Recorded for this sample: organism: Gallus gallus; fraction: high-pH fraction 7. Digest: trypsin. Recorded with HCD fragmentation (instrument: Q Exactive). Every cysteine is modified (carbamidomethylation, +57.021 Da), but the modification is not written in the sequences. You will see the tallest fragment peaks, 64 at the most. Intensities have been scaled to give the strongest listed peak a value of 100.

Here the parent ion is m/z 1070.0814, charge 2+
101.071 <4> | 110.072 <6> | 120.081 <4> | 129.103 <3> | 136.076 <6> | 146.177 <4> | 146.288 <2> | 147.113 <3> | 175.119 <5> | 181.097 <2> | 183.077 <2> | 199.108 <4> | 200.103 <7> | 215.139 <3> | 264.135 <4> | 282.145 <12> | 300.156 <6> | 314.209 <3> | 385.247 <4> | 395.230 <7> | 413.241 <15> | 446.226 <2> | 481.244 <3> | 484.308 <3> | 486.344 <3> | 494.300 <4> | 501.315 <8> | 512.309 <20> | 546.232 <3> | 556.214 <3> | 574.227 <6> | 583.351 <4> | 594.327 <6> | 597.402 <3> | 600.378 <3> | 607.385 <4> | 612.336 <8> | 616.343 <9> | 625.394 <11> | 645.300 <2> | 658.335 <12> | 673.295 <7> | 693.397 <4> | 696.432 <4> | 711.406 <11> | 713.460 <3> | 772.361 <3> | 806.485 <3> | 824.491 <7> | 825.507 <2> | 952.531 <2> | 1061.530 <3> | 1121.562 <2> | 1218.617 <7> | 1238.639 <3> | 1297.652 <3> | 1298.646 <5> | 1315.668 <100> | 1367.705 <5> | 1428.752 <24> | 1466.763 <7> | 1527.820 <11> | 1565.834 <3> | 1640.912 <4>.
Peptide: AQPTTLVLPPQYVDDVINR
Certainty: 90%
Not ruled out: none
Modifications: none; Error: +5.2 ppm; Share of listed intensity explained: 73%; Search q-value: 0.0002; Protein match: Mediator complex subunit 27 (MED27, A0A8V1AGC1); Location: 183-201; Organism: Gallus gallus; Observed mass: 2138.148 Da; Order taken from the database: A1-Q2, P3-T5, Q11-D14, V16-N18
Fragment assignments: [(1315.668, "y11"), (1428.752, "y12"), (512.309, "internal-PTTLV"), (413.241, "internal-PTTL"), (658.335, "y11^2+"), (282.145, "internal-PTT-H2O"), (625.394, "internal-PTTLVL"), (1527.820, "y13"), (711.406, "b7"), (616.343, "y5"), (501.315, "y4"), (612.336, "b6"), (200.103, "b2"), (1218.617, "y10"), (824.491, "b8"), (300.156, "internal-PTT"), (594.327, "b6-H2O"), (136.076, "immonium Y"), (175.119, "y1"), (1298.646, "y11-NH3"), (693.397, "b7-H2O"), (1640.912, "y14"), (199.108, "internal-PT"), (101.071, "immonium Q"), (806.485, "b8-H2O"), (1297.652, "y11-H2O"), (481.244, "b5-H2O"), (215.139, "internal-TL"), (314.209, "internal-TLV"), (181.097, "internal-PT-H2O"), (183.077, "b2-NH3"), (1121.562, "y9")]